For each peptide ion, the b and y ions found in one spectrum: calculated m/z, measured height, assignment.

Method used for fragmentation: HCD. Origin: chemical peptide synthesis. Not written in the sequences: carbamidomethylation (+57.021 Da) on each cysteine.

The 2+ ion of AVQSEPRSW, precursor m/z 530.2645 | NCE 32
(171.113) 190 (b2);
(205.097) 20 (y1);
(273.145) 70 (y4++);
(292.129) 30 (y2);
(299.171) 90 (b3);
(386.203) 20 (b4);
(445.212) 40 (y7++);
(448.230) 50 (y3);
(545.283) 1000 (y4);
(674.326) 140 (y5);
(761.358) 700 (y6);
(889.416) 490 (y7)

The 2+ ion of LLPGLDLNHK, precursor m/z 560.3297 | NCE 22
(227.175) 60 (b2);
(447.246) 1000 (y8++);
(503.788) 20 (y9++);
(893.484) 110 (y8)

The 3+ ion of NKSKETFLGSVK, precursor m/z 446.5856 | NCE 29
(147.113) 220 (y1);
(229.640) 10 (b4++);
(246.181) 110 (y2);
(252.163) 80 (y5++);
(294.161) 20 (b5++);
(325.697) 30 (y6++);
(330.177) 20 (b3);
(333.213) 100 (y3);
(344.685) 40 (b6++);
(390.235) 1000 (y4);
(418.219) 30 (b7++);
(458.272) 50 (b4);
(503.319) 870 (y5);
(548.306) 20 (y10++);
(587.315) 120 (b5);
(612.353) 110 (y11++);
(650.387) 310 (y6);
(688.362) 170 (b6);
(751.435) 100 (y7);
(835.431) 200 (b7);
(880.477) 30 (y8);
(1095.604) 10 (y10)

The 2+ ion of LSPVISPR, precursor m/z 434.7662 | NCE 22
(201.123) 60 (b2);
(334.708) 1000 (y6++);
(359.204) 30 (y3);
(378.224) 40 (y7++);
(472.288) 80 (y4);
(571.356) 20 (y5);
(668.409) 90 (y6)

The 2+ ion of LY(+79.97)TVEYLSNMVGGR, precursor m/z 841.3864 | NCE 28
(175.119) 40 (y1);
(232.140) 90 (y2);
(289.162) 360 (y3);
(357.121) 720 (b2);
(388.230) 150 (y4);
(458.169) 640 (b3);
(519.271) 80 (y5);
(557.237) 210 (b4);
(633.314) 210 (y6);
(686.280) 180 (b5);
(720.346) 840 (y7);
(833.430) 750 (y8);
(849.343) 100 (b6);
(962.427) 60 (b7);
(996.493) 970 (y9);
(1125.536) 1000 (y10);
(1224.604) 380 (y11);
(1294.542) 40 (b10);
(1325.652) 630 (y12);
(1568.682) 40 (y13)

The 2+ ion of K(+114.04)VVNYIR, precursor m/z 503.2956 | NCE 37
(175.119) 160 (y1);
(288.203) 50 (y2);
(342.214) 30 (b2);
(441.282) 20 (b3);
(451.266) 90 (y3);
(565.309) 270 (y4);
(664.378) 1000 (y5);
(763.446) 340 (y6)

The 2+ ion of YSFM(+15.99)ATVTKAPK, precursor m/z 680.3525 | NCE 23
(147.113) 40 (y1);
(244.166) 700 (y2);
(251.103) 120 (b2);
(315.203) 290 (y3);
(398.171) 120 (b3);
(443.298) 70 (y4);
(481.771) 150 (y9++);
(544.345) 210 (y5);
(545.206) 170 (b4);
(555.305) 1000 (y10++);
(598.821) 600 (y11++);
(643.414) 160 (y6);
(717.291) 40 (b6);
(744.461) 340 (y7);
(815.499) 400 (y8);
(962.534) 210 (y9);
(1109.602) 150 (y10);
(1116.539) 430 (b10)

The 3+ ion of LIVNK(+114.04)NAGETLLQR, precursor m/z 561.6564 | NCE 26
(175.119) 60 (y1);
(227.175) 440 (b2);
(303.178) 120 (y2);
(315.700) 50 (y5++);
(326.244) 50 (b3);
(416.262) 290 (y3);
(434.256) 20 (b7++);
(527.288) 20 (b9++);
(529.346) 160 (y4);
(577.812) 30 (b10++);
(622.341) 150 (y10++);
(630.393) 350 (y5);
(679.363) 270 (y11++);
(682.425) 20 (b5);
(728.897) 1000 (y12++);
(759.436) 110 (y6);
(785.439) 140 (y13++);
(816.457) 300 (y7);
(867.505) 20 (b7);
(887.495) 120 (y8);
(1001.537) 110 (y9)

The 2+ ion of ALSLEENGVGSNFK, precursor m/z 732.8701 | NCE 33
(147.113) 150 (y1);
(185.128) 780 (b2);
(272.160) 660 (b3);
(294.181) 230 (y2);
(385.245) 40 (b4);
(408.224) 240 (y3);
(495.256) 230 (y4);
(514.287) 30 (b5);
(552.278) 1000 (y5);
(597.293) 30 (y11++);
(643.330) 20 (b6);
(651.346) 170 (y6);
(708.367) 450 (y7);
(814.394) 20 (b8);
(822.410) 410 (y8);
(951.453) 490 (y9);
(1080.496) 500 (y10);
(1193.580) 140 (y11);
(1280.612) 290 (y12)

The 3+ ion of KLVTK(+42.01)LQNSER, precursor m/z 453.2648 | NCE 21
(175.119) 70 (y1);
(242.186) 30 (b2);
(253.122) 40 (y4++);
(304.162) 60 (y2);
(306.708) 360 (b5++);
(317.151) 110 (y5++);
(341.255) 170 (b3);
(363.250) 170 (b6++);
(373.693) 80 (y6++);
(391.194) 280 (y3);
(427.279) 140 (b7++);
(442.302) 80 (b4);
(458.746) 90 (y7++);
(484.300) 80 (b8++);
(505.237) 1000 (y4);
(509.270) 160 (y8++);
(527.816) 30 (b9++);
(558.804) 40 (y9++);
(612.408) 900 (b5);
(633.295) 680 (y5);
(725.492) 340 (b6);
(746.379) 190 (y6);
(853.551) 60 (b7)

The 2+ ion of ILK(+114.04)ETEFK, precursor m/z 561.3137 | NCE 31
(147.113) 140 (y1);
(227.175) 150 (b2);
(294.181) 270 (y2);
(423.224) 40 (y3);
(448.230) 130 (y6++);
(469.313) 130 (b3);
(504.772) 430 (y7++);
(524.271) 170 (y4);
(598.356) 20 (b4);
(653.314) 360 (y5);
(699.404) 10 (b5);
(828.446) 30 (b6);
(895.452) 1000 (y6);
(975.515) 30 (b7);
(1008.536) 400 (y7)